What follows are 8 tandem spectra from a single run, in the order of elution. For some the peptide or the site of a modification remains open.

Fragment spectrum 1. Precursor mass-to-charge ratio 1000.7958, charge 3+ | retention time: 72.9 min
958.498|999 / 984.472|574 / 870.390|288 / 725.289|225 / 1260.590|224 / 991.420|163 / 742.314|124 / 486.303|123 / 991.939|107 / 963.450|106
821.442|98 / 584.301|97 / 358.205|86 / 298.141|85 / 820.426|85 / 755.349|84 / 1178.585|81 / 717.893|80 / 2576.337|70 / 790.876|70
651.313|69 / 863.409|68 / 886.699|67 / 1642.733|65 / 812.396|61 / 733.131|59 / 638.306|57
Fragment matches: 358.205: y3 | 584.301: y5 | 651.313: b6 | 870.390: y15++ | 963.450: b9 | 1260.590: b12 | 1642.733: y14
Suggested sequence: LPDPPMPSQPEAPPQEENMDSKPEPNK picked at isotope +1 (weak)

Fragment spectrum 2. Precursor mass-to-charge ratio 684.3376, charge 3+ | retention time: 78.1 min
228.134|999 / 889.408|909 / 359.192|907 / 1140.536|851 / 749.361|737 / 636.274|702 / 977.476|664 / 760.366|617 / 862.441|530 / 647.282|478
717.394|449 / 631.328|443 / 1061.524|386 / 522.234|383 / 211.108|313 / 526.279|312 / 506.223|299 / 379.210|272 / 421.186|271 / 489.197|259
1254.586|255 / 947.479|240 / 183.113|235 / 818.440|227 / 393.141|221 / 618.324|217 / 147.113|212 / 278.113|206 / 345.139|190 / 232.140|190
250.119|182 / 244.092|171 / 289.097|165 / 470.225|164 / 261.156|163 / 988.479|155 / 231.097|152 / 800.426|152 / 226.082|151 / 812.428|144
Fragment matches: 147.113: y1 | 345.139: internal TEN | 359.192: y3 | 470.225: y4-NH3 | 618.324: b5 | 647.282: y5 | 717.394: b6 | 760.366: y6 | 800.426: b7-H2O | 818.440: b7 | 889.408: y7 | 947.479: b8 | 988.479: y8 | 1061.524: b9
Suggested sequence: KVQDFVTENVELC(cam)QPDK picked at isotope +2 (very strong)
Modified residues: carbamidomethylation on C13
Matched intensity: 36%
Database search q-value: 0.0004

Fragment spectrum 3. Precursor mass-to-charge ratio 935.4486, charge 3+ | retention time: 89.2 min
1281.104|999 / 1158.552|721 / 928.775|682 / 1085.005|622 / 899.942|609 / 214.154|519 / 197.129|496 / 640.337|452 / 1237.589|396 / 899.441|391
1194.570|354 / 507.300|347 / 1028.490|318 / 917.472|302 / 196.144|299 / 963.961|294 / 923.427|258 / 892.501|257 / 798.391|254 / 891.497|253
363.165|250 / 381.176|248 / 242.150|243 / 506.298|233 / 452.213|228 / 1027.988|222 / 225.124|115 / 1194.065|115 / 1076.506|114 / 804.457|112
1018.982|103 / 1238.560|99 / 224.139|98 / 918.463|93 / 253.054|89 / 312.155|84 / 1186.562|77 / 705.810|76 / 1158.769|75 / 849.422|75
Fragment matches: 214.154: a2 | 224.139: b2-H2O | 225.124: b2-NH3 | 242.150: b2 | 312.155: b3-NH3 | 640.337: y12++ | 798.391: y15++ | 804.457: y8 | 899.441: y17++ | 899.942: y17++ iso1 | 928.775: p-H2O+++ | 963.961: y18++ | 1018.982: y19-H2O++ | 1027.988: y19++ | 1028.490: y19++ iso1 | 1076.506: y20-NH3++ | 1085.005: y20++ | 1158.552: y21++ | 1194.065: y22++ | 1194.570: y22++ iso1 | 1237.589: y23++ | 1281.104: y24++
Suggested sequence: QLSSAFNQETTSNDFGRDTLLAGSSR picked at isotope +2 (strong)
Modified residues: none
Matched intensity: 68%
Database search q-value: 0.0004

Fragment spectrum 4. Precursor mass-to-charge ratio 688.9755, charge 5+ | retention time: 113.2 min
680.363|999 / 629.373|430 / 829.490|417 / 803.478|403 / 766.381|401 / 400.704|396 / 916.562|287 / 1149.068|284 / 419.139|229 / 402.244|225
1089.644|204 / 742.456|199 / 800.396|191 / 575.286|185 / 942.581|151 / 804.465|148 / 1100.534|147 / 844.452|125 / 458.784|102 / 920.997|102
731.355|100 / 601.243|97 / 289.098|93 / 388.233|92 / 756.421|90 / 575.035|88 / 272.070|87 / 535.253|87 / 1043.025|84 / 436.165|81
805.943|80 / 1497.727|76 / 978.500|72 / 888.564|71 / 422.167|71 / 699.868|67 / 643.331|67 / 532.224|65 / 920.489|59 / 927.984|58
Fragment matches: 400.704: y6++ | 402.244: b7++ | 458.784: b8++ | 643.331: y10++ | 699.868: y11++ | 756.421: y12++ | 766.381: y19+++ | 800.396: y6 | 803.478: b7 | 804.465: b21+++ | 805.943: y13++ | 888.564: a8 | 916.562: b8 | 927.984: y15++ | 978.500: y16++ | 1043.025: y17++ | 1100.534: y18++ | 1149.068: y19++
Suggested sequence: LLPPRPEIIIPDETEDVILEKIDPEENRR picked at isotope +2 (strong)
Modified residues: none
Matched intensity: 44%
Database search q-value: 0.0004

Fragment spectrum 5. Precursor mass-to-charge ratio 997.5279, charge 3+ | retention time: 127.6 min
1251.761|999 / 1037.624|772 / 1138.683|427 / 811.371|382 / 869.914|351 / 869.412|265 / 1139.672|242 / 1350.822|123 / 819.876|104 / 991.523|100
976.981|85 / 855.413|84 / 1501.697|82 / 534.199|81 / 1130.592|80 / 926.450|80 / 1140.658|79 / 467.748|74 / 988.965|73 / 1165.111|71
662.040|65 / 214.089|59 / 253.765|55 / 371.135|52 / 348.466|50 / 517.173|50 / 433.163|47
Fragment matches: 811.371: b14-NH3++ | 819.876: b14++ | 869.412: b15++ | 869.914: b15++ iso1 | 1037.624: y9 | 1138.683: y10 | 1165.111: b21-NH3++ | 1251.761: y11 | 1350.822: y12 | 1501.697: b13
Suggested sequence: VFDGNKNYYDVVSHVITPAIIAHFIR picked at isotope +2 (weak) / VFDGNKN(deam)YYDVVSHVITPAIIAHFIR picked at isotope +1 (very weak) / VFDGN(deam)KNYYDVVSHVITPAIIAHFIR picked at isotope +1 (very weak)
Deamidation and a 13C precursor both add about 1 Da.

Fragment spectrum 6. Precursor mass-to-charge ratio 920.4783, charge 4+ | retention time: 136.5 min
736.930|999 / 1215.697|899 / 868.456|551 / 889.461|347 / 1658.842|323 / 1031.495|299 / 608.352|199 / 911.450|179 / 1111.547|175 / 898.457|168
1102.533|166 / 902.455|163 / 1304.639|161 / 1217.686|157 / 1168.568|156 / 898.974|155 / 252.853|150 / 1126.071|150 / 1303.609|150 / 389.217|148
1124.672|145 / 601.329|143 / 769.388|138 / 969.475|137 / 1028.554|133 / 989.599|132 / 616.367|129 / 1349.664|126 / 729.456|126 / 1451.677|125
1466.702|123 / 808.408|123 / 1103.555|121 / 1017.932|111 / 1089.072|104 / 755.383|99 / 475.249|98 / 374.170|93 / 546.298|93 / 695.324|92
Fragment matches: 374.170: internal PEF | 608.352: y11++ | 616.367: y6 | 729.456: y7 | 769.388: b7 | 868.456: b8 | 969.475: b18++ | 989.599: y9 | 1102.533: b21-NH3++ | 1215.697: y11
Suggested sequence: IPLC(cam)AVDVPSGWDVEKGNPEGIQPEFLISLTAPK picked at isotope +2 (weak)

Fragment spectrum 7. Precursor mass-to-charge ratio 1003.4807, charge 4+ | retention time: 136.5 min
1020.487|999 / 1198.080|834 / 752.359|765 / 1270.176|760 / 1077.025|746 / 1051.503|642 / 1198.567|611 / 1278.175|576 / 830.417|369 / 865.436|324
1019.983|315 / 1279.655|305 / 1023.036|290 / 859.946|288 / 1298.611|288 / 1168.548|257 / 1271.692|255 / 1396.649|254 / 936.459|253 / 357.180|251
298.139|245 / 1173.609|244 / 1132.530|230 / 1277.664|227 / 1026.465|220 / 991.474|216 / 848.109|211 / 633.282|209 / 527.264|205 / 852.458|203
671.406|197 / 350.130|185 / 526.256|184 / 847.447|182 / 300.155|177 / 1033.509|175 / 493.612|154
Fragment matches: 300.155: internal IAD | 350.130: internal ADY | 526.256: b10++ | 752.359: b7 | 830.417: y7 | 847.447: b8-H2O | 865.436: b8 | 991.474: y18++ | 1019.983: y19++ | 1020.487: y19++ iso1 | 1033.509: b10-H2O | 1051.503: b10 | 1132.530: y21-NH3++ | 1168.548: y10 | 1198.080: y22++ | 1298.611: b25-NH3++ | 1396.649: y12
Suggested sequence: HETLEAAIADYAETVNELGETANGLVESNHPESEQIK picked at isotope +2 (weak) / HETLEAAIADYAETVNELGETAN(deam)GLVESNHPESEQIK picked at isotope +1 (very weak) / HETLEAAIADYAETVN(deam)ELGETANGLVESNHPESEQIK picked at isotope +1 (very weak)
Deamidation and a 13C precursor both add about 1 Da.

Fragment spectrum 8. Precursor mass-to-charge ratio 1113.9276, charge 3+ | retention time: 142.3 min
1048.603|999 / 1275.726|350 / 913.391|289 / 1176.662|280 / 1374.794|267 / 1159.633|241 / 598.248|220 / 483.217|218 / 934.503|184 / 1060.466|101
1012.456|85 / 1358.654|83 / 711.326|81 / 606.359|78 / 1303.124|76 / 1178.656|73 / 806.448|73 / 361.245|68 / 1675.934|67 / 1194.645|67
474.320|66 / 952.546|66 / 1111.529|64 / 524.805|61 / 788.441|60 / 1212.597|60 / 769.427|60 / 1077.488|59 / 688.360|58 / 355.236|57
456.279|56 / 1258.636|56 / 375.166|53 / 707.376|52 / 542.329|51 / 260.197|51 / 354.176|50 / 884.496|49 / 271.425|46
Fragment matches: 260.197: y2 | 354.176: internal PQQ | 355.236: b3 | 361.245: y3 | 375.166: internal PYN | 456.279: b4 | 474.320: y4 | 483.217: internal PQQE | 524.805: y9++ | 598.248: internal PQQED | 688.360: b6-H2O | 711.326: internal PQQEDI | 934.503: b8-H2O | 1048.603: y9 | 1159.633: b10-H2O | 1176.662: y10 | 1258.636: y22-NH3++ | 1275.726: y11 | 1374.794: y12 | 1675.934: y15
Suggested sequence: LIQTYSVFPQQEDISDVVVQPYNSILTLK picked at isotope +2 (moderate) / LIQTYSVFPQ(deam)QEDISDVVVQPYNSILTLK picked at isotope +1 (very weak)
Deamidation and a 13C precursor both add about 1 Da.

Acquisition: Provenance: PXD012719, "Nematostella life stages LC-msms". Sample: Nematostella vectensis. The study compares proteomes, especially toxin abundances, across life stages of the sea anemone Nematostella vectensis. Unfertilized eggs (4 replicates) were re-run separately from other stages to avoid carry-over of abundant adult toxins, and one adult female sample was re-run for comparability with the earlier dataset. Protease: trypsin. Instrument: Q Exactive (fragmentation by HCD).